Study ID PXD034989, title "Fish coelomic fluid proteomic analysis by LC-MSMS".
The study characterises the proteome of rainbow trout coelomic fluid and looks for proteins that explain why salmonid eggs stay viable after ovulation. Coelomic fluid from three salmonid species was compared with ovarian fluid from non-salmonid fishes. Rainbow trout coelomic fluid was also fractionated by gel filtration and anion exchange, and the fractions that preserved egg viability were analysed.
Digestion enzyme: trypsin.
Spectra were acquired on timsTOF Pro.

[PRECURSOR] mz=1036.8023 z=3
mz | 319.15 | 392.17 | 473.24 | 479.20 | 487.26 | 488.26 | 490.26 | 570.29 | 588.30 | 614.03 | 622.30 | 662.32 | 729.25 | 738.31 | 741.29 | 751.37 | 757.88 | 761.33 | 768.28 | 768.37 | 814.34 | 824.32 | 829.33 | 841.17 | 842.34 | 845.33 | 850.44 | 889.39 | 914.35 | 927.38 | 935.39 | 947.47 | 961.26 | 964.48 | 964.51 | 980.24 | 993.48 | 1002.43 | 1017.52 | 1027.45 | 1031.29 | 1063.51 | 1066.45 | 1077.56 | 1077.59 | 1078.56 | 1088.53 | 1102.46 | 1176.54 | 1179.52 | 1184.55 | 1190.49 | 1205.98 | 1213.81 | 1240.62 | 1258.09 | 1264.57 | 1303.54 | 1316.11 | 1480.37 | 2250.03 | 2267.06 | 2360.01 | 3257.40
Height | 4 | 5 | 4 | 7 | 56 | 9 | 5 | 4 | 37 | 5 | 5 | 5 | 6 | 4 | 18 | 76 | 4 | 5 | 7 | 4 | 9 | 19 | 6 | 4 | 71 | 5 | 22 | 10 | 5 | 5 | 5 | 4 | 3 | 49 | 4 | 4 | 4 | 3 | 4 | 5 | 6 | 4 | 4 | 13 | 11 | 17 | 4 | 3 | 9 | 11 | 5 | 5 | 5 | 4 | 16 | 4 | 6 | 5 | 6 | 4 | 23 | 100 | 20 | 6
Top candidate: SM(+15.99)MLDFTPPEVSEDC(+57.02)LYLNVYTPSQR (0.45); SMM(+15.99)LDFTPPEVSEDC(+57.02)LYLNVYTPSQR (0.45)
These differ only in where the modification sits.
Neutral mass: 3107.385 Da
Ions assigned for the first candidate: 487.26 (y4+), 588.30 (y5+), 751.37 (y6+), 850.44 (y7+), 964.48 (y8+), 1077.56 (y9+), 1240.62 (y10+), 2267.06 (y19+), 1184.55 (y20++), 1258.09 (y21++), 479.20 (b4+), 741.29 (b6+), 842.34 (b7+), 1264.57 (b11+), 570.29 (y5-H2O+), 947.47 (y8-NH3+), 2250.03 (y19-NH3+), 824.32 (b7-H2O+), 814.34 (a7+), 392.17 (int. M(+15.99)ML), 490.26 (int. YLNV), 1078.56 (y9+ M+1)